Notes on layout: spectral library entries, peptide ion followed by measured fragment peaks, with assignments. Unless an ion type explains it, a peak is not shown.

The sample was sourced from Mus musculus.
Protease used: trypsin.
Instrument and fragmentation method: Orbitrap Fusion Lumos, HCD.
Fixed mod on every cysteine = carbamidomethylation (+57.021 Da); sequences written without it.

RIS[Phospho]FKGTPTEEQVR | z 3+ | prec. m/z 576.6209
	MZ 1016.50 INT 19 <y9>
	MZ 858.43 INT 100 <y7>
	MZ 852.41 INT 13 <b7-H2O>
	MZ 840.42 INT 7 <y7-H2O>
	MZ 772.44 INT 18 <b7-H3PO4>
	MZ 761.38 INT 57 <y6>
	MZ 660.33 INT 38 <y5>
	MZ 614.38 INT 15 <b5-H3PO4>
	MZ 570.62 INT 18 <prec-H2O^3>
	MZ 543.96 INT 98 <prec-H3PO4^3>
	MZ 531.29 INT 20 <y4>
	MZ 486.28 INT 22 <b4-H3PO4>
	MZ 429.72 INT 64 <y7^2>
	MZ 402.25 INT 9 <y3>
	MZ 386.73 INT 16 <b7-H3PO4^2>
	MZ 339.21 INT 10 <b3-H3PO4>
	MZ 270.19 INT 8 <b2>
	MZ 175.12 INT 13 <y1>
How sure: almost certain

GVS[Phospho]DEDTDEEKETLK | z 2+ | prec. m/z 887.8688
	MZ 1336.59 INT 9 <y11>
	MZ 1207.56 INT 32 <y10>
	MZ 1189.57 INT 12 <y10-H2O>
	MZ 1092.55 INT 19 <y9>
	MZ 1059.37 INT 10 <b10-H3PO4>
	MZ 991.49 INT 13 <y8>
	MZ 876.47 INT 14 <y7>
	MZ 839.38 INT 100 <prec-H3PO4^2 13C>
	MZ 838.88 INT 74 <prec-H3PO4^2>
	MZ 810.37 INT 8 <y14-H3PO4^2>
	MZ 760.83 INT 15 <y13-H3PO4^2>
	MZ 618.38 INT 21 <y5>
	MZ 490.29 INT 19 <y4>
	MZ 470.19 INT 16 <b5-H3PO4>
	MZ 374.12 INT 8 <DEE internal>
	MZ 361.24 INT 14 <y3>
	MZ 341.15 INT 23 <b4-H3PO4>
	MZ 260.20 INT 10 <y2>
	MZ 245.08 INT 9 <DE internal>
	MZ 226.12 INT 21 <b3-H3PO4>
	MZ 217.08 INT 9 <DT internal>
	MZ 157.10 INT 11 <b2>
	MZ 147.11 INT 21 <y1>
How sure: almost certain